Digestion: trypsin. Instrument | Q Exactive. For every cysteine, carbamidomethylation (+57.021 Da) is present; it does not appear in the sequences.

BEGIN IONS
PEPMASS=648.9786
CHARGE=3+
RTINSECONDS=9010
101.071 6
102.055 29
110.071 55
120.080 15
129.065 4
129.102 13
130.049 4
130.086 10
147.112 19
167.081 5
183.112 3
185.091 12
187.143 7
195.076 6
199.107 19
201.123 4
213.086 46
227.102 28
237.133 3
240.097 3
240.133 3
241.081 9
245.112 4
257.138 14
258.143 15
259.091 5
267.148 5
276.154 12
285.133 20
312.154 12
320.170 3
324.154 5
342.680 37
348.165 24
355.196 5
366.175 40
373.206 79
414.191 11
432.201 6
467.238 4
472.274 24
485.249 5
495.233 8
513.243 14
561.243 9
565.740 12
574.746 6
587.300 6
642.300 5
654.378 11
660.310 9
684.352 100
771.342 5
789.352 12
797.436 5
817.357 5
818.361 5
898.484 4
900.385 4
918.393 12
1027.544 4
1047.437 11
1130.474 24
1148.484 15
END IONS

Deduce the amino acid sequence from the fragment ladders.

Precursor at m/z 648.9786 and 3+, hence neutral mass 1943.914 Da.

The y series is read from the C-terminus and starts from water plus a proton (19.018):
y1 147.112: +128.094 = K
y2 276.154: +129.042 = E
y3 373.206: +97.052 = P
y4 472.274: +99.068 = V
y5 587.300: +115.026 = D
y6 684.352: +97.052 = P
y7 797.436: +113.084 = L/I
y8 898.484: +101.048 = T
Step from the final y ion to the whole peptide (MH+): 1046.44 = a gap (residues unknown)

Here is the b series, read from the N-terminus and starting from a proton (1.007):
b? 366.175: +365.168 = a gap (residues unknown)
b? 513.243: +147.068 = F
b? 660.310: +147.067 = F
b? 789.352: +129.042 = E
b? 918.393: +129.041 = E
b? 1047.437: +129.044 = E
b? 1148.484: +101.047 = T

Partial sequence: [365.168 Da]FFEEETLPDVPEK. L stands for leucine or isoleucine, which have the same mass.

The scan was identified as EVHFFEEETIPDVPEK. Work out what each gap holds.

Gap 365.168 -> EVH (365.170)
The peptide's calculated mass is 1943.915 Da.

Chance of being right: 99%
Annotation: 147.11 (y1 +K) | 276.15 (y2 +E) | 373.21 (y3 +P) | 472.27 (y4 +V) | 587.30 (y5 +D) | 684.35 (y6 +P) | 342.68 (y6++) | 797.44 (y7 +I) | 898.48 (y8 +T) | 366.18 (b3 +EVH) | 513.24 (b4 +F) | 660.31 (b5 +F) | 789.35 (b6 +E) | 918.39 (b7 +E) | 1047.44 (b8 +E) | 1148.48 (b9 +T) | 574.75 (b9++) | 129.10 (y1-H2O) | 130.09 (y1-NH3) | 258.14 (y2-H2O) | 355.20 (y3-H2O) | 348.17 (b3-H2O) | 495.23 (b4-H2O) | 642.30 (b5-H2O) | 771.34 (b6-H2O) | 900.39 (b7-H2O) | 1130.47 (b9-H2O) | 565.74 (b9-H2O++) | 102.06 (a1) | 201.12 (a2) | 485.25 (a4) | 185.09 (internal PD-CO) | 199.11 (internal PE-CO) | 213.09 (internal PD) | 227.10 (internal PE) | 237.13 (internal VH) | 241.08 (internal EE-H2O) | 257.14 (internal HF-CO) | 259.09 (internal EE) | 285.13 (internal HF) | 312.15 (internal PDV) | 432.20 (internal HFF) | 561.24 (internal HFFE) | 110.07 (Imm-H) | 120.08 (Imm-F)